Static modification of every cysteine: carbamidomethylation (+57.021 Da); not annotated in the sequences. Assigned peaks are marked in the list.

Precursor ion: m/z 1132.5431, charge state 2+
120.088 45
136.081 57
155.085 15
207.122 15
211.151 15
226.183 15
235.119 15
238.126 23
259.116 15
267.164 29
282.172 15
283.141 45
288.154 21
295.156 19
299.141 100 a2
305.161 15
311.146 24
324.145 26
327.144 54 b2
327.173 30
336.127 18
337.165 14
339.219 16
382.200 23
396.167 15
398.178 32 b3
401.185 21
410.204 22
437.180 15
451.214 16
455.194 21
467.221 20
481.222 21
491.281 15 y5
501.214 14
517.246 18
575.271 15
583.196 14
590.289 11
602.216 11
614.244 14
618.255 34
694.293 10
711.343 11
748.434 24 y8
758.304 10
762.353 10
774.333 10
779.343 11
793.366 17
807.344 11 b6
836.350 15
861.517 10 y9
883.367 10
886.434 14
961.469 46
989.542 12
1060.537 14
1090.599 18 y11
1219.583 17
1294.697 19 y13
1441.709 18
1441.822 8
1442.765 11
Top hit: YYAFFDYGFTQLGSLSSAVK, probability 0.90
Elemental formula: C109H150N22O31
Monoisotopic mass: 2263.0837 Da
Explained intensity: 22%
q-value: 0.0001

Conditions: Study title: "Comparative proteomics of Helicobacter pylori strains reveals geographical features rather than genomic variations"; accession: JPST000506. Experimental condition: organism: Helicobacter pylori. Protein cleavage by trypsin.